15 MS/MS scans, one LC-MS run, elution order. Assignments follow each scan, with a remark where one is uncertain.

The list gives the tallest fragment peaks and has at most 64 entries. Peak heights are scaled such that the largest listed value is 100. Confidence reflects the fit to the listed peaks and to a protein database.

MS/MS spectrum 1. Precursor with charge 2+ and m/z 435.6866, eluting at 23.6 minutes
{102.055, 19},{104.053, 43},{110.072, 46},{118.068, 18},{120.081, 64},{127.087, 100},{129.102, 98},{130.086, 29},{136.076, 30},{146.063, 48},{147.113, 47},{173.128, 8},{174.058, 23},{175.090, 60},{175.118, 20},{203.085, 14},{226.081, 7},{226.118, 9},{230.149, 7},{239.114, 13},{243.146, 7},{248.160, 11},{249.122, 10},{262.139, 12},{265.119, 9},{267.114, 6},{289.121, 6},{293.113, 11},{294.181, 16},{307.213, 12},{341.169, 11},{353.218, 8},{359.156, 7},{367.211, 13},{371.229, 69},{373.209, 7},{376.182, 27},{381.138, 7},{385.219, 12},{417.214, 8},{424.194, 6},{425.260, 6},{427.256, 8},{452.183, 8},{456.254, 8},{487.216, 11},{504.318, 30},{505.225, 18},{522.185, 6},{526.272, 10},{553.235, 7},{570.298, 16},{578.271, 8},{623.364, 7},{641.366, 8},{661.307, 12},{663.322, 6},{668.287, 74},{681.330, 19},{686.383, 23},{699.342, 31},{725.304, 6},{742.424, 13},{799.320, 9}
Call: AMYENDK (prob. 99%)
Annotation: 129.102 y(1)-H2O+, 668.287 y(5)+, 175.090 a(2)+, 147.113 y(1)+, 104.053 Imm-M, 136.076 Imm-Y, 130.086 y(1)-NH3+, 376.182 y(3)+, 102.055 Imm-E, 505.225 y(4)+, 203.085 b(2)+, 262.139 y(2)+, 487.216 y(4)-H2O+, 799.320 y(6)+, 359.156 y(3)-NH3+, 522.185 internal YEND

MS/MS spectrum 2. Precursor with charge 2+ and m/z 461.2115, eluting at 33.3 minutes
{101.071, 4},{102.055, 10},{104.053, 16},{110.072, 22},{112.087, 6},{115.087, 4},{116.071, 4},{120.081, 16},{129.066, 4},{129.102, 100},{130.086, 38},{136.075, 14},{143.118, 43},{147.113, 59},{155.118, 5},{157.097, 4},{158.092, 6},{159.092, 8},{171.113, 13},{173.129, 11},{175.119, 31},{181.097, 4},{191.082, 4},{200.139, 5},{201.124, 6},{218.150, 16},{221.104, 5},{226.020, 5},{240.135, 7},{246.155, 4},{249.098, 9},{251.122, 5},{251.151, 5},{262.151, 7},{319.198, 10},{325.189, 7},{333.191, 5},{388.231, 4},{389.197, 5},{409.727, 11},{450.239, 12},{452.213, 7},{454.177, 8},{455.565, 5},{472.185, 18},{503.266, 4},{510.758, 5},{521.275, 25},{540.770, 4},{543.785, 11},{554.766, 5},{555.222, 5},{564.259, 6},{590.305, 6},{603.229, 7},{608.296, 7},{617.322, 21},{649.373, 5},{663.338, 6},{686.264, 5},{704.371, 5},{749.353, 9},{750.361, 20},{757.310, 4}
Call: C[Pyro-carbamidomethyl]EKAMTAK (prob. 75%)
Annotation: 129.102 y(1)-H2O+, 147.113 y(1)+, 130.086 y(1)-NH3+, 521.275 y(5)+, 472.185 b(4)+, 218.150 y(2)+, 104.053 Imm-M, 450.239 y(4)+, 102.055 Imm-E, 319.198 y(3)+, 454.177 b(4)-H2O+, 325.189 y(6)++, 603.229 b(5)+, 201.124 y(2)-NH3+, 200.139 y(2)-H2O+, 686.264 b(6)-H2O+, 649.373 y(6)+, 757.310 b(7)-H2O+, 503.266 y(5)-H2O+

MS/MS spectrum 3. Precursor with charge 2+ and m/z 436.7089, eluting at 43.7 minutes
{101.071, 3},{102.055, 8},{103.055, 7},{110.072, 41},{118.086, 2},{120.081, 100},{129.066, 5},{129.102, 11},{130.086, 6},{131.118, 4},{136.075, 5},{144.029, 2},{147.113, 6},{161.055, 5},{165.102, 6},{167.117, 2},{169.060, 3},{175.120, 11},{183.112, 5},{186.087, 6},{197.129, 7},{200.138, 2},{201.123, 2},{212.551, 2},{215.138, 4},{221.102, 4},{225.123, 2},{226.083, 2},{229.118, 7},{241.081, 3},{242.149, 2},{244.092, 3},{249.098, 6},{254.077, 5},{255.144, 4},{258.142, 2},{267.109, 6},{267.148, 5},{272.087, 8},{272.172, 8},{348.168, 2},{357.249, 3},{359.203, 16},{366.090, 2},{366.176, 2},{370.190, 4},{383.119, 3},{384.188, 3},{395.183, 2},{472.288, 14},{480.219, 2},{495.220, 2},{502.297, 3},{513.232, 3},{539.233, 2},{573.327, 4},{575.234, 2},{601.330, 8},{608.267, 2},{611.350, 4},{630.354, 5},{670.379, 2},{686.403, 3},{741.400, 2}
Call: [Formyl]-DQELSPR (prob. 90%)
Annotation: 359.203 y(3)+, 472.288 y(4)+, 175.120 y(1)+, 601.330 y(5)+, 272.087 b(2)+, 102.055 Imm-E, 272.172 y(2)+, 254.077 b(2)-H2O+, 255.144 y(2)-NH3+, 383.119 b(3)-H2O+, 101.071 Imm-Q, 244.092 a(2)+, 144.029 b(1)+

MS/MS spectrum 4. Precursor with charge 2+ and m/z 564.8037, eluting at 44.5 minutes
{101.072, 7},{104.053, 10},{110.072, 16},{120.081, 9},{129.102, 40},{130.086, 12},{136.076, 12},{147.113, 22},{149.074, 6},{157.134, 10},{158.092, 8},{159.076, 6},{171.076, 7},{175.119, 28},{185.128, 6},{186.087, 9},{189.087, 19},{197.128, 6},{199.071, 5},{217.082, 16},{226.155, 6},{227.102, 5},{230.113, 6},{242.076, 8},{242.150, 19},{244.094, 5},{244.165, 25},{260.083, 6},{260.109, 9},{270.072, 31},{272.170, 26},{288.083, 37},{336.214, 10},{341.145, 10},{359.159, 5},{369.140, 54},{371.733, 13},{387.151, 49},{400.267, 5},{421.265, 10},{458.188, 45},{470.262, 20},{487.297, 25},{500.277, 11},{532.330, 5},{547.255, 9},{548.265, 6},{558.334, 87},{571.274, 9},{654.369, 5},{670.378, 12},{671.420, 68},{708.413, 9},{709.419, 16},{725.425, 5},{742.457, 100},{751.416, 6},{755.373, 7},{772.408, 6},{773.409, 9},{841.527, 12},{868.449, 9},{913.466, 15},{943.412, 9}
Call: [Formyl]-DGSVAIASKPR (prob. 85%)
Annotation: 742.457 y(7)+, 558.334 y(5)+, 671.420 y(6)+, 369.140 b(4)-H2O+, 387.151 b(4)+, 458.188 b(5)+, 288.083 b(3)+, 270.072 b(3)-H2O+, 175.119 y(1)+, 272.170 y(2)+, 487.297 y(4)+, 371.733 y(7)++, 841.527 y(8)+, 336.214 y(6)++, 421.265 y(8)++, 157.134 internal AI-CO, 571.274 b(6)+, 158.092 y(1)-NH3+, 159.076 internal AS, 226.155 internal KP, 185.128 internal AI, 725.425 y(7)-NH3+, 359.159 a(4)+, 400.267 y(3)+

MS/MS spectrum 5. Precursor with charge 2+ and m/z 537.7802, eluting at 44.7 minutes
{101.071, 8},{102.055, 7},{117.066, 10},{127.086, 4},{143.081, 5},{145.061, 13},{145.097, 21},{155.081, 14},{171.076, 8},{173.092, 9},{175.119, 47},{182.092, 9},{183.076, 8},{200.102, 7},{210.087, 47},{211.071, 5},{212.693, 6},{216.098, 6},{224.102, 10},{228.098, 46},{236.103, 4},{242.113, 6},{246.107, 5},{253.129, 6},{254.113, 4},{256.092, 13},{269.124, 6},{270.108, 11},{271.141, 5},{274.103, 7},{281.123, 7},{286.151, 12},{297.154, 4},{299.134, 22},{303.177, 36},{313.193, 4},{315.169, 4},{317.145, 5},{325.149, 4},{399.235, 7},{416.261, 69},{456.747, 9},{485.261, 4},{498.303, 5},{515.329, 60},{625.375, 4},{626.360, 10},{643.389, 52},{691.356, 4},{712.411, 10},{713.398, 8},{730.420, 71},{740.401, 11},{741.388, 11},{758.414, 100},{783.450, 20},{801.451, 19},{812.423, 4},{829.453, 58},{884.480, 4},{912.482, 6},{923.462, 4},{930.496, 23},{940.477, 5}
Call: GSTAS[Formyl]QVLQR (prob. 90%)
Annotation: 758.414 y(6)+, 416.261 y(3)+, 515.329 y(4)+, 829.453 y(7)+, 643.389 y(5)+, 175.119 y(1)+, 228.098 b(3)-H2O+, 303.177 y(2)+, 930.496 y(8)+, 299.134 b(4)-H2O+, 145.097 internal TA-CO, 155.081 internal TA-H2O, 145.061 b(2)+, 286.151 y(2)-NH3+, 741.388 y(6)-NH3+, 740.401 y(6)-H2O+, 626.360 y(5)-NH3+, 117.066 a(2)+, 173.092 internal TA, 456.747 y(8)-H2O++, 101.071 Imm-Q, 399.235 y(3)-NH3+, 912.482 y(8)-H2O+, 498.303 y(4)-NH3+, 317.145 b(4)+, 246.107 b(3)+, 812.423 y(7)-NH3+

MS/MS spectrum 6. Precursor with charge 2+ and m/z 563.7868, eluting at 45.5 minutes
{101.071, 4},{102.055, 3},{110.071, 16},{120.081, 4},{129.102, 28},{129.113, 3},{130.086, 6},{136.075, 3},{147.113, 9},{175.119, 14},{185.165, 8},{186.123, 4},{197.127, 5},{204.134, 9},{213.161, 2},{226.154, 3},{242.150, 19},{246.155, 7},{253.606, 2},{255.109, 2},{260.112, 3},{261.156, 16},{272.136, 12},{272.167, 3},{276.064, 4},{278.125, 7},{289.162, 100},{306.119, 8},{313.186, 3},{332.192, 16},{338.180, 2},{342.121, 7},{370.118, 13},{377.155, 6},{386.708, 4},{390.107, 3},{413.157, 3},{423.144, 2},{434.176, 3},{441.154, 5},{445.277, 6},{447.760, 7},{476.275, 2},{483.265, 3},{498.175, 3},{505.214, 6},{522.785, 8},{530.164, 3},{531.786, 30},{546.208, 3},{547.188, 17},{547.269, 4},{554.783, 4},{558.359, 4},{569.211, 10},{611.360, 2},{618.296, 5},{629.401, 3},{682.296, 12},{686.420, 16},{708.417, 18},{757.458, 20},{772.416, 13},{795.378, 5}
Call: [Formyl]-M[Oxidation]GHAGAIIAGGK (prob. 90%)
Annotation: 531.786 p-CH4SO++, 129.102 y(1)-H2O+, 757.458 y(9)+, 242.150 internal GAI, 261.156 y(3)+, 686.420 y(8)+, 332.192 y(4)+, 110.071 Imm-H, 370.118 b(3)+, 682.296 b(7)+, 569.211 b(6)+, 147.113 y(1)+, 204.134 y(2)+, 306.119 b(3)-CH4SO+, 447.760 y(10)++, 342.121 a(3)+, 445.277 y(5)+, 130.086 y(1)-NH3+, 377.155 b(4)-CH4SO+, 505.214 b(6)-CH4SO+, 618.296 b(7)-CH4SO+, 441.154 b(4)+, 795.378 b(8)+, 186.123 y(2)-H2O+, 554.783 p-H2O++, 558.359 y(6)+, 434.176 b(5)-CH4SO+, 313.186 internal AGAI, 413.157 a(4)+, 498.175 b(5)+, 629.401 y(7)+, 476.275 y(11)++, 423.144 b(4)-H2O+

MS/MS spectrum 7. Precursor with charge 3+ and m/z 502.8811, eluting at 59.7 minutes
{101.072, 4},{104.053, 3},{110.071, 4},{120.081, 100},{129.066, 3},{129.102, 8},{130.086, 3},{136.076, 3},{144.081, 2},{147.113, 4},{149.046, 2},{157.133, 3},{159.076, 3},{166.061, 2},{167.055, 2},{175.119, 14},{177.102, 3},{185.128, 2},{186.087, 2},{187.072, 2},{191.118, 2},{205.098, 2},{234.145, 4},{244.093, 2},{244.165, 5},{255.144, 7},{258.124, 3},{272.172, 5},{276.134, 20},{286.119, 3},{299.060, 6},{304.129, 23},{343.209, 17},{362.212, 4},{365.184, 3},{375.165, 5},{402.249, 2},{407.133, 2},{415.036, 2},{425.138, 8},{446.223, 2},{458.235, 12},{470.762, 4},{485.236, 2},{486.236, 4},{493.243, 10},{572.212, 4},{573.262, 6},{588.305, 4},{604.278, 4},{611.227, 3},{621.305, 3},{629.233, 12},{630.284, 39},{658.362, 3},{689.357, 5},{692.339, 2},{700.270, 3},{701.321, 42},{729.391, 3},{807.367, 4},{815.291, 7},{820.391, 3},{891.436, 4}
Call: [Formyl]-HSGDFGADAQGAMSK (prob. 85%)
Annotation: 120.081 Imm-F, 276.134 internal FGA, 629.233 b(6)+, 493.243 y(5)+, 129.102 y(1)-H2O+, 425.138 b(4)+, 815.291 b(8)+, 572.212 b(5)+, 147.113 y(1)+, 807.367 y(8)+, 604.278 y(6)-NH3+, 101.072 Imm-Q, 234.145 y(2)+, 110.071 Imm-H, 130.086 y(1)-NH3+, 621.305 y(6)+, 611.227 b(6)-H2O+, 365.184 y(3)+, 104.053 Imm-M, 700.270 b(7)+, 244.093 internal GAD, 692.339 y(7)+, 166.061 b(1)+, 407.133 b(4)-H2O+

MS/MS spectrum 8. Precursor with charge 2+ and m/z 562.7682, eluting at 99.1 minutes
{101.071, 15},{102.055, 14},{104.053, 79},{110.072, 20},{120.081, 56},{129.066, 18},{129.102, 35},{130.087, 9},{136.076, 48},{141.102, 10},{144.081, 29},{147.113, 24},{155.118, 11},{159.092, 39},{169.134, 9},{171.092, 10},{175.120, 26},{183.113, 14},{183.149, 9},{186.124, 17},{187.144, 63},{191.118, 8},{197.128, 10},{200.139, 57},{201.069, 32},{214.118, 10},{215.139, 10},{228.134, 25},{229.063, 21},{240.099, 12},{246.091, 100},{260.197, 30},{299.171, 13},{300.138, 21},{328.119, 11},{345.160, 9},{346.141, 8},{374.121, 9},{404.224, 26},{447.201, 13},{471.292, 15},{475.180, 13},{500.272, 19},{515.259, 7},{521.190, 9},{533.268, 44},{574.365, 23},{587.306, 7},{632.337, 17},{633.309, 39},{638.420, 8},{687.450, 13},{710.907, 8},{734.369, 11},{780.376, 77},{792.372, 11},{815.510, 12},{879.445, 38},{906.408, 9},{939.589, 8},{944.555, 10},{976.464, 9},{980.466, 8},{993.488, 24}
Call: MNVFDT[Formyl]ELK (prob. 85%)
Annotation: 246.091 b(2)+, 104.053 Imm-M, 780.376 y(6)+, 120.081 Imm-F, 633.309 y(5)+, 879.445 y(7)+, 129.102 y(1)-H2O+, 260.197 y(2)+, 147.113 y(1)+, 993.488 y(8)+, 229.063 b(2)-NH3+, 500.272 y(4)-H2O+, 102.055 Imm-E, 976.464 y(8)-NH3+, 374.121 internal DT[Formyl]E, 521.190 internal FDT[Formyl]E, 345.160 b(3)+, 130.087 y(1)-NH3+

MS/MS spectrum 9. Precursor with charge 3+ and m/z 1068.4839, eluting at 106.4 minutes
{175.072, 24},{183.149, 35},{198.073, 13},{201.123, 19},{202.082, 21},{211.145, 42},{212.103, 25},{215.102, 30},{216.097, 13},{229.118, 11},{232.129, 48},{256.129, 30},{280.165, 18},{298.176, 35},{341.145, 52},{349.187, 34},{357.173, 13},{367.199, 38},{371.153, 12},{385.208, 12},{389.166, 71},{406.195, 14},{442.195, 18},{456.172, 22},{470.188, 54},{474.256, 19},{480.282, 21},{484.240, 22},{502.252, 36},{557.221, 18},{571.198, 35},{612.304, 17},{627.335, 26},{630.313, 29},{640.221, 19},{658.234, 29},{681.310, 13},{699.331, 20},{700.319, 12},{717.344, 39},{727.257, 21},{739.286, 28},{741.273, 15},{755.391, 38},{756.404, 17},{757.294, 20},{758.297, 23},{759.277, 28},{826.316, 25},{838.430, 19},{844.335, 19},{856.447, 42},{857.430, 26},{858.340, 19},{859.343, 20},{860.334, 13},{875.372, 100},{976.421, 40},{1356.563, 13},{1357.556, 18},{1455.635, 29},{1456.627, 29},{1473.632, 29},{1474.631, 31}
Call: SSVDIQSPEGGDN[Deamidated]SVPLSSIEQTPNEESSNV (prob. 85%)
Annotation: 875.372 y(8)+, 389.166 b(4)+, 470.188 internal PNEE, 341.145 internal PNE, 232.129 y(2)+, 976.421 y(9)+, 717.344 b(7)+, 502.252 b(5)+, 298.176 internal PLS, 571.198 internal PEGGDN[Deamidated], 1474.631 b(15)+ isotope, 256.129 b(3)-H2O+, 215.102 y(2)-NH3+, 1456.627 b(15)-NH3+, 1473.632 b(15)+, 630.313 b(6)+, 1455.635 b(15)-H2O+, 627.335 internal PLSSIE, 175.072 b(2)+, 456.172 internal PEGGD, 484.240 b(5)-H2O+, 859.343 y(8)-NH3+ isotope, 699.331 b(7)-H2O+, 858.340 y(8)-NH3+, 474.256 a(5)+, 442.195 internal QSPE, 280.165 internal PLS-H2O, 1357.556 b(14)-NH3+, 557.221 internal PNEES, 612.304 b(6)-H2O+, 406.195 y(4)+, 1356.563 b(14)-H2O+, 371.153 b(4)-H2O+, 385.208 internal PLSS, 700.319 b(7)-NH3+

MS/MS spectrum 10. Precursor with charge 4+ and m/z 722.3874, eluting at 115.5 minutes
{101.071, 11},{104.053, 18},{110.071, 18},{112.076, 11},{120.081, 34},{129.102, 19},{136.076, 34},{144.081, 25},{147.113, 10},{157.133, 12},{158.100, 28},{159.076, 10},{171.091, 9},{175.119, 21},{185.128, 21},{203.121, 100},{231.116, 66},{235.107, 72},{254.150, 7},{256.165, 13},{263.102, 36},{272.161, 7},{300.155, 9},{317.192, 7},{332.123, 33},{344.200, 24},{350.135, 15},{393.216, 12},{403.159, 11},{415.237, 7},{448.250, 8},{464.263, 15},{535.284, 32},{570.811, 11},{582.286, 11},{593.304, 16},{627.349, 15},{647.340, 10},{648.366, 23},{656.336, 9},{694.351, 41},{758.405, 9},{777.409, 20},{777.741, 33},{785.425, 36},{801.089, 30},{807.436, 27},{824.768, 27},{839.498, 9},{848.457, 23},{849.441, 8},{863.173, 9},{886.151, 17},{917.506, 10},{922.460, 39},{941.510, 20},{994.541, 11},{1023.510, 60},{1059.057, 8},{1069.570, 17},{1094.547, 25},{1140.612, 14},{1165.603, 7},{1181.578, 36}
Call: MVLAAAGGVEHQQLLDLAQK[Formyl]HLSSVSR (prob. 90%)
Annotation: 203.121 a(2)+, 231.116 b(2)+, 785.425 y(7)+, 777.741 y(21)+++ isotope, 535.284 y(5)+, 801.089 y(22)+++, 824.768 y(23)+++, 344.200 b(3)+, 648.366 y(6)+, 848.457 y(24)+++, 175.119 y(1)+, 185.128 internal LA, 777.409 y(21)+++, 941.510 y(8)+, 104.053 Imm-M, 110.071 Imm-H, 1069.570 y(9)+, 886.151 y(25)+++, 627.349 y(11)++, 1140.612 y(10)+, 256.165 internal LAA, 393.216 y(7)++, 157.133 internal LA-CO, 101.071 Imm-Q, 570.811 y(10)++, 994.541 y(17)++, 300.155 internal DLA, 758.405 y(20)+++, 448.250 y(4)+, 1059.057 y(18)++, 415.237 b(4)+, 1165.603 y(21)++

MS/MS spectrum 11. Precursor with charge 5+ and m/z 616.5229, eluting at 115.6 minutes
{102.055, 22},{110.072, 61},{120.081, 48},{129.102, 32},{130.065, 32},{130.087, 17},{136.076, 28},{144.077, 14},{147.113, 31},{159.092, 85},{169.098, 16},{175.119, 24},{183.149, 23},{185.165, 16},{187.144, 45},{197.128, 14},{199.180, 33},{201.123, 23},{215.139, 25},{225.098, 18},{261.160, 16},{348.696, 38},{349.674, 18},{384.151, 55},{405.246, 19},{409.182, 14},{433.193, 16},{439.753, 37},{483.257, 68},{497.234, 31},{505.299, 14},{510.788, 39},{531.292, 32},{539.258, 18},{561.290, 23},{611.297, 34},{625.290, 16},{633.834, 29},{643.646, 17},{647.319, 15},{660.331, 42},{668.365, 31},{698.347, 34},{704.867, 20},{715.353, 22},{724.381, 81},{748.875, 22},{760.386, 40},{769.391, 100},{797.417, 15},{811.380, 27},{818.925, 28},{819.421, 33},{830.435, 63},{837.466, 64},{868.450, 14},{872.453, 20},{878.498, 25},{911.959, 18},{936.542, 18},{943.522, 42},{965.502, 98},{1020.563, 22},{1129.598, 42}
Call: LLSHC[Carbamidomethyl]LLVTLASHHPADFTPAVHAS[Formyl]LDK (prob. 35%)
Annotation: 965.502 y(9)+, 724.381 b(6)+, 483.257 y(9)++, 837.466 b(7)+, 110.072 Imm-H, 120.081 Imm-F, 698.347 y(6)+, 611.297 b(5)+, 199.180 a(2)+, 129.102 y(1)-H2O+, 147.113 y(1)+, 561.290 y(5)+, 748.875 y(14)++, 349.674 y(6)++, 936.542 b(8)+, 643.646 y(18)+++, 130.087 y(1)-NH3+, 433.193 internal ASHH, 797.417 y(7)+, 868.450 y(8)+

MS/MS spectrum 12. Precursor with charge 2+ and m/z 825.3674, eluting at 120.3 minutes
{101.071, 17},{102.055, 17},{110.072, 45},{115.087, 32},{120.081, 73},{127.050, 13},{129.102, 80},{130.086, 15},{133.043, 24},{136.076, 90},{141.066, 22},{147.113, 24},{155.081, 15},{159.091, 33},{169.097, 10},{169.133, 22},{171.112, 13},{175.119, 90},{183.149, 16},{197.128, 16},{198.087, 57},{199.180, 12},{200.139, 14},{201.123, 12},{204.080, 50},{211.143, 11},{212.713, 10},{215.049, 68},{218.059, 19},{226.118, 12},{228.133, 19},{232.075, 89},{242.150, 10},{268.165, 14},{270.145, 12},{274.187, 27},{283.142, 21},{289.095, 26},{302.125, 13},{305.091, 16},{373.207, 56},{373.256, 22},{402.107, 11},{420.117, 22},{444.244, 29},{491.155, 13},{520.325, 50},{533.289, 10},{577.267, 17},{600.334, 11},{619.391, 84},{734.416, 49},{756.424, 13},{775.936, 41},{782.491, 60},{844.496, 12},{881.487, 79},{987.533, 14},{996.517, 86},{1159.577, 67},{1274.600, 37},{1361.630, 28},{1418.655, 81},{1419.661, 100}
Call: AC[Carbamidomethyl]GSDYDFDVFVVR (prob. 99%)
Annotation: 1419.661 y(12)+ isotope, 175.119 y(1)+, 136.076 Imm-Y, 232.075 b(2)+, 996.517 y(8)+, 619.391 y(5)+, 1418.655 y(12)+, 881.487 y(7)+, 120.081 Imm-F, 1159.577 y(9)+, 204.080 a(2)+, 520.325 y(4)+, 734.416 y(6)+, 1274.600 y(10)+, 1361.630 y(11)+, 274.187 y(2)+, 289.095 b(3)+, 133.043 Imm-C(cam), 373.256 y(3)+, 420.117 internal C[Carbamidomethyl]GSD, 218.059 internal C[Carbamidomethyl]G, 305.091 internal C[Carbamidomethyl]GS, 491.155 b(5)+

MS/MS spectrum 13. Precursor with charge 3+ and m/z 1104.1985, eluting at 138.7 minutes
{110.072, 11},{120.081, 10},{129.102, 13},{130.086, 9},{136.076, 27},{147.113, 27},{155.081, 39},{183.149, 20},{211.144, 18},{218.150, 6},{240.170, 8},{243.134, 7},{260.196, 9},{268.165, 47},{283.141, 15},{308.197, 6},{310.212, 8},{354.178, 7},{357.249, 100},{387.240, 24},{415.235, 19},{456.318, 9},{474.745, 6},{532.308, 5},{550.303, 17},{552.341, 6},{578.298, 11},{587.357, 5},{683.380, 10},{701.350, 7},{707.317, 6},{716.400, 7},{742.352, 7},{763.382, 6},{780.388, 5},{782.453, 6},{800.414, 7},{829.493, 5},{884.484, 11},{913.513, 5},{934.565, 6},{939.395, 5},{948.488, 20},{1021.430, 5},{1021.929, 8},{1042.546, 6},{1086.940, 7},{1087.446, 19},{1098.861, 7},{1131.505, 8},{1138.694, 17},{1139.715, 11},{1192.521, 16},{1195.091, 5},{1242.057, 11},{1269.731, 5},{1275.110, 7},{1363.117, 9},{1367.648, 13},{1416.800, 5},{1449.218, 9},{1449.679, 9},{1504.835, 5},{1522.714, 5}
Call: PGLFYGQC[Carbamidomethyl]SEIC[Carbamidomethyl]GSNHSFMPIVLEMVPLK (prob. 99%)
Annotation: 357.249 y(3)+, 268.165 b(3)+, 155.081 b(2)+, 147.113 y(1)+, 136.076 Imm-Y, 387.240 a(4)+, 183.149 internal PI-CO, 415.235 b(4)+, 211.144 internal PI, 1138.694 y(10)+, 550.303 a(5)+, 129.102 y(1)-H2O+, 110.072 Imm-H, 578.298 b(5)+, 120.081 Imm-F, 683.380 internal PIVLEM, 130.086 y(1)-NH3+, 260.196 y(2)+, 456.318 y(4)+, 1021.929 b(18)++ isotope, 310.212 internal PIV, 240.170 a(3)+, 243.134 internal EI, 716.400 y(6)+, 552.341 internal PIVLE, 763.382 b(7)+, 1416.800 y(12)+, 1269.731 y(11)+, 1021.430 b(18)++, 587.357 y(5)+

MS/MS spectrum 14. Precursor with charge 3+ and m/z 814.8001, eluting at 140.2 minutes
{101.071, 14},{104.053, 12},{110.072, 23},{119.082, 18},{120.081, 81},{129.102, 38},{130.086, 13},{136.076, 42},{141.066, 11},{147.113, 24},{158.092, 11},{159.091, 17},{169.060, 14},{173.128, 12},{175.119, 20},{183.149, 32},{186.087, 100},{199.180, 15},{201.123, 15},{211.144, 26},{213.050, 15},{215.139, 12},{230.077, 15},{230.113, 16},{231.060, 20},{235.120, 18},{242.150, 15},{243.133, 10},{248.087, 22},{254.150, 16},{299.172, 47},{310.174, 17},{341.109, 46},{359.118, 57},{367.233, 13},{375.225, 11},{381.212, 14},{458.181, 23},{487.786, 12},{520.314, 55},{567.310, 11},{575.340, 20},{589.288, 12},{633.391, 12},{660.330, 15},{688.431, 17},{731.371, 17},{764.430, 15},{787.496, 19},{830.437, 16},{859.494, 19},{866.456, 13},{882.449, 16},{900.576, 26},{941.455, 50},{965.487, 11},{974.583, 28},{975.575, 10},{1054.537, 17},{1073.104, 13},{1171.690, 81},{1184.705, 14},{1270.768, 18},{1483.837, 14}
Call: ANLLEIAPHLS[Formyl]APLPIMLPLYK (prob. 85%)
Annotation: 186.087 b(2)+, 520.314 y(4)+, 299.172 b(3)+, 136.076 Imm-Y, 129.102 y(1)-H2O+, 974.583 y(8)+, 147.113 y(1)+, 110.072 Imm-H, 859.494 y(15)++, 310.174 y(2)+, 764.430 y(6)+, 1184.705 y(10)+, 1483.837 y(13)+, 169.060 b(2)-NH3+, 130.086 y(1)-NH3+, 104.053 Imm-M, 487.786 y(8)++, 633.391 y(5)+, 158.092 a(2)+

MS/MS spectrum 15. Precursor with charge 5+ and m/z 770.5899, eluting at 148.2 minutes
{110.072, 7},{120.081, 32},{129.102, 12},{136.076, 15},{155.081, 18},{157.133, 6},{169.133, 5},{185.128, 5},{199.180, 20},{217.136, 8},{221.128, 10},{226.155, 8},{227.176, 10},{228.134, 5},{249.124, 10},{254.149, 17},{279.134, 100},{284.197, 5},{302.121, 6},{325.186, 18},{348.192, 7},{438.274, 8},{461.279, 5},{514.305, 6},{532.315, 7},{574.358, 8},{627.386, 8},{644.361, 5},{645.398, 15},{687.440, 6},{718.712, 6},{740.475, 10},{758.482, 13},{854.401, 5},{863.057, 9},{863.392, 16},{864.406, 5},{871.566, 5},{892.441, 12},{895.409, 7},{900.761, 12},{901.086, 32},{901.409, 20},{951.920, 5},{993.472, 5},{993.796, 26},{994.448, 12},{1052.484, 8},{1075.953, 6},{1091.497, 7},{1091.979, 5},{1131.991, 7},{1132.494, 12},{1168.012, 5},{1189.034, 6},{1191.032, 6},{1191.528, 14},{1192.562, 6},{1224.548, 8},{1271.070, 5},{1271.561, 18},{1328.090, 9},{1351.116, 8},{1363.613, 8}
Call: LLTFVLALPGVALC[Carbamidomethyl]SLNC[Carbamidomethyl]WMHAGHHERPEFIPY (prob. 90%)
Annotation: 279.134 y(2)+, 120.081 Imm-F, 199.180 a(2)+, 325.186 internal PGVA, 254.149 internal PGV, 136.076 Imm-Y, 1191.528 y(19)++ isotope, 758.482 b(7)+, 227.176 b(2)+, 740.475 b(7)-H2O+, 438.274 internal PGVAL, 574.358 b(5)+, 110.072 Imm-H, 348.192 internal TFV, 1191.032 y(19)++, 687.440 b(6)+, 228.134 internal GVA, 993.472 y(25)+++, 284.197 internal VLA, 871.566 b(8)+, 1271.070 y(20)++, 461.279 internal LTFV

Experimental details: Species of origin: Mus musculus. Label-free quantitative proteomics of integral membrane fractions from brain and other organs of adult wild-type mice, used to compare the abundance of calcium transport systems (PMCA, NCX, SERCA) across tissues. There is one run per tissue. The proteins underwent trypsin digestion.